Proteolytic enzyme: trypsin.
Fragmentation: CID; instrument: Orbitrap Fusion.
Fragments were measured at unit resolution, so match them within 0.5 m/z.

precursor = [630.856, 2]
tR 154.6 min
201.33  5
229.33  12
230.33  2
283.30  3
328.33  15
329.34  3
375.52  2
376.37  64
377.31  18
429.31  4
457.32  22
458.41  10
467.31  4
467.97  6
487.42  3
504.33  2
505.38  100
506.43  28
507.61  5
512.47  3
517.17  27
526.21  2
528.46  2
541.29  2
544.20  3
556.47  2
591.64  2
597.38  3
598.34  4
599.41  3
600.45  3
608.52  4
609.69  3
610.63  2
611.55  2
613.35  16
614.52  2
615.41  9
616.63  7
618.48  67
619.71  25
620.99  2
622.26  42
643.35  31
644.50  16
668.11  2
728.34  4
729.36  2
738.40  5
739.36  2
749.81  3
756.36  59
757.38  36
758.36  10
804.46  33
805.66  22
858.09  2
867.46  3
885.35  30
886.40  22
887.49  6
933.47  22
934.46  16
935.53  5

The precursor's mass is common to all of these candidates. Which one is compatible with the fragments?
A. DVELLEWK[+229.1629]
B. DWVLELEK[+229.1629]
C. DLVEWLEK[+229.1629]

Selected: C, DLVEWLEK[+229.1629]. Compare the matched b and y ions: 4 for A, 6 for B and 13 for C.

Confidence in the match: near certain, 99%
Peak assignments: 201.33 [a2] | 229.33 [b2] | 328.33 [b3] | 376.37 [y1] | 377.31 [y1 isotope] | 429.31 [a4] | 457.32 [b4] | 487.42 [y2-H2O] | 505.38 [y2] | 506.43 [y2 isotope] | 517.17 [y6^2] | 600.45 [y3-H2O] | 615.41 [a5] | 618.48 [y3] | 622.26 [prec-H2O^2] | 643.35 [b5] | 644.50 [b5 isotope] | 738.40 [b6-H2O] | 739.36 [b6-H2O isotope] | 756.36 [b6] | 757.38 [b6 isotope] | 804.46 [y4] | 867.46 [b7-H2O] | 885.35 [b7] | 886.40 [b7 isotope] | 933.47 [y5] | 934.46 [y5 isotope]